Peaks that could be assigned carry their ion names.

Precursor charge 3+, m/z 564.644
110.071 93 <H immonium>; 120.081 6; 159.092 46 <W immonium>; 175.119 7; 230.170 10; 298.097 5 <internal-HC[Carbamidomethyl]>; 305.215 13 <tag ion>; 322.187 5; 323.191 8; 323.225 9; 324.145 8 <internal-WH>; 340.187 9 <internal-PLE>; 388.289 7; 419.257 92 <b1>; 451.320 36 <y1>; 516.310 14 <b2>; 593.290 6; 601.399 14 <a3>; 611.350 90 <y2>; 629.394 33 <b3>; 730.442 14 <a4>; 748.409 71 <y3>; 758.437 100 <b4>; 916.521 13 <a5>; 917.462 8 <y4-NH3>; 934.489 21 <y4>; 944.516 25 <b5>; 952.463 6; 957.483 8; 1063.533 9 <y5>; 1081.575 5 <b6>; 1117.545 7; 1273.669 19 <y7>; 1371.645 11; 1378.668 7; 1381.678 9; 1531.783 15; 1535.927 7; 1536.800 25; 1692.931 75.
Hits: {"[TMTpro]-NPLEWHC[Carbamidomethyl]K[TMTpro]": "99%"}
PTMs: a TMTpro tag on the N-terminus, carbamidomethylation on C7 and a TMTpro tag on K8
Share of listed intensity explained: 76%
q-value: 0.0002
From protein: Neurofibromin (Nf1, P97526)
Measured neutral mass: 1690.910 Da
Residues whose order the peaks leave open: none

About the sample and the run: Sample from Rattus norvegicus. Enzyme used for proteolysis: trypsin. The measurements were made on Q Exactive HF.